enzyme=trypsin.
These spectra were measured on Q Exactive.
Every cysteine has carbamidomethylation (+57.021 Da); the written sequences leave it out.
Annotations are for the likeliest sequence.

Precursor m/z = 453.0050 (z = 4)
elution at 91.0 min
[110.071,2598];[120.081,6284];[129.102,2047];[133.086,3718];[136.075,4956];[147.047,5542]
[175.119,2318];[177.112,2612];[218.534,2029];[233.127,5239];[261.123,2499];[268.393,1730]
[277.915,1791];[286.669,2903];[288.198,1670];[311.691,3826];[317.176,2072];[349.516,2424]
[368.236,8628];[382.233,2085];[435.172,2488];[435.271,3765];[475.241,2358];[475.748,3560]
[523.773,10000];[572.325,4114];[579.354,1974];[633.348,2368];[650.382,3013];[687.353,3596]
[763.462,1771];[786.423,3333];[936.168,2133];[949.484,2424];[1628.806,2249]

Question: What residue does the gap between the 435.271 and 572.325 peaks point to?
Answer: Observed difference: 137.054. Matching residue: histidine (H). Residue mass: 137.059.

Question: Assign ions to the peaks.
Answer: y1 at 175.119, y2 at 288.198, y3 at 435.271, y4 at 572.325, y4^2 at 286.669, y5 at 687.353, y6 at 786.423, y7 at 949.484, y7^2 at 475.241, y8^2 at 523.773, y8^3 at 349.516, b5 at 650.382, b6 at 763.462, b6^2 at 382.233, b5-17 at 633.348, b5-17^2 at 317.176, internal PY-28 at 233.127, internal PY at 261.123, imm(H) at 110.071, imm(F) at 120.081, imm(Y) at 136.075

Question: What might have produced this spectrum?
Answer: KRFFALPYVDHFLR
Confidence: firm

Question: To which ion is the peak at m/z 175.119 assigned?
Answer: m/z 175.119 is labelled y1, which refers to the last residue (R), charge 1+.

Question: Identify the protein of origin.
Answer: Large ribosomal subunit protein uL29m (MRPL47, Q9HD33), residues 197 to 210.

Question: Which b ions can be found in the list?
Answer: b5 and b6.